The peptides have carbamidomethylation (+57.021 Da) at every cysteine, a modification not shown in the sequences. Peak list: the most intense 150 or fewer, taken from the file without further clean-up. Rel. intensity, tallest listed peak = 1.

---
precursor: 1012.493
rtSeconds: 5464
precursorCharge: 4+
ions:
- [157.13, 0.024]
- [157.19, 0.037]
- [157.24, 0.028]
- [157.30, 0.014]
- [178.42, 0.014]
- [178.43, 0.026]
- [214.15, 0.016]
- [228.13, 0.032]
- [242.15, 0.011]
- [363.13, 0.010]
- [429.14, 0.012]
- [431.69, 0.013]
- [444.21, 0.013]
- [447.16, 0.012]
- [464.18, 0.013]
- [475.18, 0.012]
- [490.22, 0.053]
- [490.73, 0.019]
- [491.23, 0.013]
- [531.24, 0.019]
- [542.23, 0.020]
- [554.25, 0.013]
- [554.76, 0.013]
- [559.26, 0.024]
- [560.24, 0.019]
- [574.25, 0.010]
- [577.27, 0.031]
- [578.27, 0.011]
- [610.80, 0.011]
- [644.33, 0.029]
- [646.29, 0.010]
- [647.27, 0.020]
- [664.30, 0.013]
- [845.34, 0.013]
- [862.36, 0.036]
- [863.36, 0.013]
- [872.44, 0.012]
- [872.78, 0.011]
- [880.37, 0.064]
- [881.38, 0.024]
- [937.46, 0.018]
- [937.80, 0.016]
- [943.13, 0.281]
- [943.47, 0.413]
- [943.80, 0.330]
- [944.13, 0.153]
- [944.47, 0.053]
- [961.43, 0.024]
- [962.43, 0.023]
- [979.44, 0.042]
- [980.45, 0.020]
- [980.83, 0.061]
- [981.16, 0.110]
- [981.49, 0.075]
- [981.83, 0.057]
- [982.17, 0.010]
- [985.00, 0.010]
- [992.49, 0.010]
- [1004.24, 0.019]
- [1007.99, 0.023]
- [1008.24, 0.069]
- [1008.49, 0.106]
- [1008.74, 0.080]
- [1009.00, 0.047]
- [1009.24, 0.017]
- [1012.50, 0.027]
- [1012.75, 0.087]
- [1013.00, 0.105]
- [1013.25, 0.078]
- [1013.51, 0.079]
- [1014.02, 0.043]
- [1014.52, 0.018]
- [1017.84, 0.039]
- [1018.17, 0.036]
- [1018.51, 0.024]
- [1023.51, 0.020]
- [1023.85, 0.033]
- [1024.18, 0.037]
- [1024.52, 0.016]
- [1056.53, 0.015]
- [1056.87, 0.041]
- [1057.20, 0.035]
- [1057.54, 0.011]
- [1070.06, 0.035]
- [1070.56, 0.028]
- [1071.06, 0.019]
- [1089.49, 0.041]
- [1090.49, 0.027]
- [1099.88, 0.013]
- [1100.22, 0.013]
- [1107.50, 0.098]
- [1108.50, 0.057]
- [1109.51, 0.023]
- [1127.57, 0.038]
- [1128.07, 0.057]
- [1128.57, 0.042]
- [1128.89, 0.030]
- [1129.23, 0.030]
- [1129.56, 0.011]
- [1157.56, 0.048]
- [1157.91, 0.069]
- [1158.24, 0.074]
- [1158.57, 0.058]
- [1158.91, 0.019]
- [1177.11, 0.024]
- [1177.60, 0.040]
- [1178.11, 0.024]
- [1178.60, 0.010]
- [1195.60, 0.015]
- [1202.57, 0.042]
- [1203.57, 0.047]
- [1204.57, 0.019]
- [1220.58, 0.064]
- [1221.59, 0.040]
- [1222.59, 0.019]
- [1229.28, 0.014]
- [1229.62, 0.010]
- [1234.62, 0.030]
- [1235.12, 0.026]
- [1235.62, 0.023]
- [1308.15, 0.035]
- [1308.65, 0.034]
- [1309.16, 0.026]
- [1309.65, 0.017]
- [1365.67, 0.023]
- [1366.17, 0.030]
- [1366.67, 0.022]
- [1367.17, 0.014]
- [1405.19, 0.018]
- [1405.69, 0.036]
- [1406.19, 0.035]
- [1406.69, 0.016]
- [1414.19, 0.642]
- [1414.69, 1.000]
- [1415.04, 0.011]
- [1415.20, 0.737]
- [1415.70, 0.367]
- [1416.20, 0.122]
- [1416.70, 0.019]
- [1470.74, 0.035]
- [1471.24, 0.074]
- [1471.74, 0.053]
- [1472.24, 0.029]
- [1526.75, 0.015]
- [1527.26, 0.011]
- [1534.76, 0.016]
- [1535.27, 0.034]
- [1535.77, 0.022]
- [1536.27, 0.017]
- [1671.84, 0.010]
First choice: QSM[Oxidation]TLSSEVQIPDFDVDLGTILRVNDESTEGKTSYR (confidence 99%)
Modifications: oxidation on M3
Molecular formula: C171H276N46O65S
Intensity explained: 84%
Backbone bonds with an ion: 15 of 35
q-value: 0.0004
Residues whose order the peaks leave open: Q1-M3, S7-E8, L18-G19, T20-R36
Peak identities: 985.00 [y17^2], 1070.06 [y19^2], 1127.57 [y20^2], 1177.11 [y21^2], 1234.62 [y22^2], 1308.15 [y23^2], 872.44 [y23^3], 1365.67 [y24^2], 1414.19 [y25^2], 943.13 [y25^3], 1470.74 [y26^2], 980.83 [y26^3], 1534.76 [y27^2], 1023.51 [y27^3], 1056.53 [y28^3], 363.13 [b3], 464.18 [b4], 577.27 [b5], 664.30 [b6], 880.37 [b8], 979.44 [b9], 1107.50 [b10], 1220.58 [b11], 1405.19 [y25-H2O^2], 1405.69 [y25-NH3^2], 447.16 [b4-NH3], 559.26 [b5-H2O], 560.24 [b5-NH3], 646.29 [b6-H2O], 647.27 [b6-NH3], 862.36 [b8-H2O], 961.43 [b9-H2O], 1089.49 [b10-H2O], 1202.57 [b11-H2O], 1203.57 [b11-NH3], 1007.99 [p-H2O^4], 1008.24 [p-NH3^4], 1012.50 [p^4], 214.15 [internal QI-CO], 228.13 [internal VQ], 242.15 [internal QI], 444.21 [internal SEVQ], 475.18 [internal PDFD], 574.25 [internal PDFDV], 578.27 [b5+i], 863.36 [b8-H2O+i], 872.78 [y23^3+i], 881.38 [b8+i], 943.47 [y25^3+i], 943.80 [y25^3+2i], 944.13 [y25^3+3i], 980.45 [b9+i], 981.16 [y26^3+i], 981.49 [y26^3+2i], 981.83 [y26^3+3i], 1008.49 [p-NH3^4+i], 1008.74 [p-NH3^4+2i], 1009.00 [p-NH3^4+3i], 1012.75 [p^4+i], 1013.00 [p^4+2i], 1013.25 [p^4+3i], 1023.85 [y27^3+i], 1024.18 [y27^3+2i], 1024.52 [y27^3+3i], 1056.87 [y28^3+i], 1057.20 [y28^3+2i], 1057.54 [y28^3+3i], 1070.56 [y19^2+i], 1071.06 [y19^2+2i], 1090.49 [b10-H2O+i], 1108.50 [b10+i], 1109.51 [b10+2i], 1128.07 [y20^2+i], 1128.57 [y20^2+2i], 1177.60 [y21^2+i], 1178.11 [y21^2+2i], 1178.60 [y21^2+3i], 1204.57 [b11-NH3+i], 1221.59 [b11+i], 1222.59 [b11+2i], 1235.12 [y22^2+i], 1235.62 [y22^2+2i], 1308.65 [y23^2+i], 1309.16 [y23^2+2i], 1309.65 [y23^2+3i], 1366.17 [y24^2+i], 1366.67 [y24^2+2i], 1367.17 [y24^2+3i], 1406.19 [y25-NH3^2+i], 1406.69 [y25-NH3^2+2i], 1414.69 [y25^2+i], 1415.20 [y25^2+2i], 1415.70 [y25^2+3i], 1471.24 [y26^2+i], 1471.74 [y26^2+2i], 1472.24 [y26^2+3i], 1535.27 [y27^2+i], 1535.77 [y27^2+2i], 1536.27 [y27^2+3i]

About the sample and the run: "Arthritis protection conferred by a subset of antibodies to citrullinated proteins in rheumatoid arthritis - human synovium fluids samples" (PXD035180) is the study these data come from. Sample: Homo sapiens. Enzyme: trypsin. MS2 spectra: HCD, acquired on Orbitrap Fusion Lumos.